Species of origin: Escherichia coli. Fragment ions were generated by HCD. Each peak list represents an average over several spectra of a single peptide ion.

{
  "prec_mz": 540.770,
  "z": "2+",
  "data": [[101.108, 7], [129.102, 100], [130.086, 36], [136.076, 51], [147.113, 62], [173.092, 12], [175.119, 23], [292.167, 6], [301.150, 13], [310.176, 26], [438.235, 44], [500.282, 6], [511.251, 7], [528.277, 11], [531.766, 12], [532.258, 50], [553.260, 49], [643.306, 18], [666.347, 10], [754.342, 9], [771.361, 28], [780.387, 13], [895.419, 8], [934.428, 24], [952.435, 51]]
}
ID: KGDNIN(+0.98)GAYK
How sure: very high
PTMs: deamidation on N6
Molecular formula: C46H73N13O17
Theoretical neutral mass: 1079.5247 Da
Interpreted peaks: a1 101.108; y1-H2O 129.102; y1-NH3 130.086; immonium Y 136.076; y1 147.113; y2-H2O 292.167; b3 301.150; y2 310.176; y4 438.235; a5 500.282; b5-NH3 511.251; b5 528.277; precursor-H2O^2 531.766; precursor-NH3^2 532.258; y5 553.260; b6 643.306; y6 666.347; b8-NH3 754.342; b8 771.361; y7 780.387; y8 895.419; b9 934.428; y9 952.435